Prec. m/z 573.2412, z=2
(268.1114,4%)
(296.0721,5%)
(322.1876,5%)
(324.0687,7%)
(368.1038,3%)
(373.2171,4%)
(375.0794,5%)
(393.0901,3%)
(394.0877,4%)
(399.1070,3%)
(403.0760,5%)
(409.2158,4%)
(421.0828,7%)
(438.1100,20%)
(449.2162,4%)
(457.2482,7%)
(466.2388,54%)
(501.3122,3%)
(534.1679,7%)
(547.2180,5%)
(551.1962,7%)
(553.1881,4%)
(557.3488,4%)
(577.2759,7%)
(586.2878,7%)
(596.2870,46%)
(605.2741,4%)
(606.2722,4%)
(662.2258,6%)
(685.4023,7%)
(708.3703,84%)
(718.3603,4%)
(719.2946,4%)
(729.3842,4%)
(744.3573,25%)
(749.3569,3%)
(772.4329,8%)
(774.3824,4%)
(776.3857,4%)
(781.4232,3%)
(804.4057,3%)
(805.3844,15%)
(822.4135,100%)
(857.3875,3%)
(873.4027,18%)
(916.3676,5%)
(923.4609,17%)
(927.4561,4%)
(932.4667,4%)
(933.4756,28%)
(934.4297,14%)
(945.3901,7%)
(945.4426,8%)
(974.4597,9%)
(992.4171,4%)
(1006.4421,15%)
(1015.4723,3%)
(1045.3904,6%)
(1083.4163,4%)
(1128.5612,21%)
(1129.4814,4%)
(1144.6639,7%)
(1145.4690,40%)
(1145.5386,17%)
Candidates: {"C[Cysteinyl]TNLEGSFR": "90%"}
Mods: cysteinylation on C1; Molecular formula: C45H72N14O17S2; Calculated monoisotopic mass: 1144.4641 Da; Error: +3.2 ppm; Matched intensity: 52%; Source protein: Latent-transforming growth factor beta-binding protein 2 (LTBP2, Q14767); Position in protein: 1025-1033; Taxon: Homo sapiens; Measured neutral mass: 1144.468 Da; Residues whose order the peaks leave open: F8-R9
Peak identities:
(268.1114,4%) [unknown]
(296.0721,5%) [a2]
(322.1876,5%) [y2]
(324.0687,7%) [b2]
(368.1038,3%) [unknown]
(373.2171,4%) [unknown]
(375.0794,5%) [unknown]
(393.0901,3%) [unknown]
(394.0877,4%) [unknown]
(399.1070,3%) [unknown]
(403.0760,5%) [unknown]
(409.2158,4%) [y3]
(421.0828,7%) [b3-NH3]
(438.1100,20%) [b3]
(449.2162,4%) [y4-NH3]
(457.2482,7%) [unknown]
(466.2388,54%) [y4]
(501.3122,3%) [unknown]
(534.1679,7%) [b4-NH3]
(547.2180,5%) [unknown]
(551.1962,7%) [b4]
(553.1881,4%) [unknown]
(557.3488,4%) [unknown]
(577.2759,7%) [y5-H2O]
(586.2878,7%) [unknown]
(596.2870,46%) [unknown]
(605.2741,4%) [unknown]
(606.2722,4%) [unknown]
(662.2258,6%) [b5-H2O]
(685.4023,7%) [unknown]
(708.3703,84%) [y6]
(718.3603,4%) [unknown]
(719.2946,4%) [unknown]
(729.3842,4%) [unknown]
(744.3573,25%) [unknown]
(749.3569,3%) [unknown]
(772.4329,8%) [unknown]
(774.3824,4%) [unknown]
(776.3857,4%) [unknown]
(781.4232,3%) [unknown]
(804.4057,3%) [y7-H2O]
(805.3844,15%) [y7-NH3]
(822.4135,100%) [y7]
(857.3875,3%) [unknown]
(873.4027,18%) [unknown]
(916.3676,5%) [unknown]
(923.4609,17%) [y8]
(927.4561,4%) [unknown]
(932.4667,4%) [unknown]
(933.4756,28%) [unknown]
(934.4297,14%) [unknown]
(945.3901,7%) [unknown]
(945.4426,8%) [unknown]
(974.4597,9%) [unknown]
(992.4171,4%) [unknown]
(1006.4421,15%) [unknown]
(1015.4723,3%) [unknown]
(1045.3904,6%) [unknown]
(1083.4163,4%) [unknown]
(1128.5612,21%) [unknown]
(1129.4814,4%) [unknown]
(1144.6639,7%) [unknown]
(1145.4690,40%) [prec]
(1145.5386,17%) [unknown]

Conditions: The origin of the sample is Homo sapiens. The proteins underwent trypsin digestion. Mass spectrometer used: timsTOF Pro. The software merged each recognised isotope cluster into one peak at charge 1.